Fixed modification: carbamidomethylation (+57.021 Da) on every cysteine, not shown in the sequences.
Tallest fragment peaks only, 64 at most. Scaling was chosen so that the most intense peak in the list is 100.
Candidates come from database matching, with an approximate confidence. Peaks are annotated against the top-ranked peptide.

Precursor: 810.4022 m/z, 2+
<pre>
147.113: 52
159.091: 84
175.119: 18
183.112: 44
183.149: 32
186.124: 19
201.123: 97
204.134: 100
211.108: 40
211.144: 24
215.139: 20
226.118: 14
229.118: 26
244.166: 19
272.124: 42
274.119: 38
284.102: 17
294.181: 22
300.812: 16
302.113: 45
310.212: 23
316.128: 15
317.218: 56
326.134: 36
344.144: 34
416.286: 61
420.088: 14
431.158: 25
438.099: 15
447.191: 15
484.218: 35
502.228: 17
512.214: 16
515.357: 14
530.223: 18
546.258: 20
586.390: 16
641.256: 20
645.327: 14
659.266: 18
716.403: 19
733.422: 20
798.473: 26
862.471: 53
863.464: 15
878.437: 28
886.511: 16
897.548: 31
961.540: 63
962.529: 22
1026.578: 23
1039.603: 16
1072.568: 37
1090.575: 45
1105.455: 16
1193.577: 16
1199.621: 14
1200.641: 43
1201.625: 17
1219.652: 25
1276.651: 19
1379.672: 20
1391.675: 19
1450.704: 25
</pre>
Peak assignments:
147.11  y1 +K
204.13  y2 +G
317.22  y3 +I
416.29  y4 +V
515.36  y5 +V
586.39  y6 +A
733.42  y7 +M(ox)
862.47  y8 +E
961.54  y9 +V
1090.58  y10 +E
1276.65  y11 +W
1391.68  y12 +D
229.12  b2 +EV
344.14  b3 +D
530.22  b4 +W
659.27  b5 +E
1105.46  b9
186.12  y2-H2O
716.40  y7-NH3
798.47  y8-CH4SO
1026.58  y10-CH4SO
1072.57  y10-H2O
211.11  b2-H2O
326.13  b3-H2O
512.21  b4-H2O
641.26  b5-H2O
201.12  a2
502.23  a4
274.12  int(DW-CO)
302.11  int(DW)
316.13  int(WE)
431.16  int(DWE)
447.19  int(VEM(ox)A)
159.09  imm W
Candidate peptides:
- EVDWEVEM(ox)AVVIGK (confidence 0.99)
Mods: oxidation on M8 | Elemental formula: C72H114N16O24S | Mass error: -0.9 ppm | Intensity explained: 64% | Bond coverage: 12 of 13 | Species: Rattus norvegicus | Measured neutral mass: 1618.790 Da | Residues whose order the peaks leave open: E1-V2

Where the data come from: The sample was taken from Rattus norvegicus. Sample conditions: strain: Sprague-Dawley; material: liver; treatment: none (standard diet alone); dose: 0 mg/kg body weight; medium: standard diet; time: 12 weeks. Cleavage enzyme: trypsin. The fragmentation method was HCD, and the measurements were made on Q Exactive.